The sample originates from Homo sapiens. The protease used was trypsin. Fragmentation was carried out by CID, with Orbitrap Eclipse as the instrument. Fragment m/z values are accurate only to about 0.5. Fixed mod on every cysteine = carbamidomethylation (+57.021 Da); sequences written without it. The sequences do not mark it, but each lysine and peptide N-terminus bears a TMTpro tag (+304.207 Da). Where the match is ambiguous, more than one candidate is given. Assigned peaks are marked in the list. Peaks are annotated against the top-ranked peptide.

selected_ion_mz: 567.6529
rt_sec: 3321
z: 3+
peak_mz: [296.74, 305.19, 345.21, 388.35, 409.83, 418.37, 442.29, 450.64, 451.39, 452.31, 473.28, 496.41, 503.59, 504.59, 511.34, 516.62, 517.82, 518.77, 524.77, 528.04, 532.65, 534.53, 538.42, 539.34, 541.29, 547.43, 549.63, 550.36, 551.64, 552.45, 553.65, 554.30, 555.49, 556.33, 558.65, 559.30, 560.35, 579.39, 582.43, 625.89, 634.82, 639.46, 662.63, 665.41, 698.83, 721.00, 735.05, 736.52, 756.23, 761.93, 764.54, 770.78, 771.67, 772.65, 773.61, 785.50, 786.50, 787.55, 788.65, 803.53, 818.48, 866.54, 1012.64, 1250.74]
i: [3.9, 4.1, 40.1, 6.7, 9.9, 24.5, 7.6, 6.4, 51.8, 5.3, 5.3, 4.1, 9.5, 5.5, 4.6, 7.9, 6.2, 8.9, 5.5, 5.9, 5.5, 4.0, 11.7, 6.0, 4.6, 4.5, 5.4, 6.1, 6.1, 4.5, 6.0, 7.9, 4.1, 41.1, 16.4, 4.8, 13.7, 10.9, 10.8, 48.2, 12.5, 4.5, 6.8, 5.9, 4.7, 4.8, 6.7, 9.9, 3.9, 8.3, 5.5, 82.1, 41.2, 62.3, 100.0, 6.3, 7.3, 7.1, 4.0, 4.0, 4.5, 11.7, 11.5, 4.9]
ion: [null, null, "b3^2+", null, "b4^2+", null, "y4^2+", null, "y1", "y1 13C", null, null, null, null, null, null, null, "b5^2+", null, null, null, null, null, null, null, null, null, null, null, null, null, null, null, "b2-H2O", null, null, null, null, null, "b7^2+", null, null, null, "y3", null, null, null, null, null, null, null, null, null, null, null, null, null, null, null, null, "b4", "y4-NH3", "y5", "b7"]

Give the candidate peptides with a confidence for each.
RLDEW(+31.99)VDK
Confidence in the match: fairly confident
Runners-up: n/a

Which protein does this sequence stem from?
Histone acetyltransferase KAT8 (KAT8, Q9H7Z6), residues 99 to 106.

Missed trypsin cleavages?
1: after R1.

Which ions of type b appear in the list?
b3, b4, b5 and b7.

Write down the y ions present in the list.
y1, y3, y4 and y5.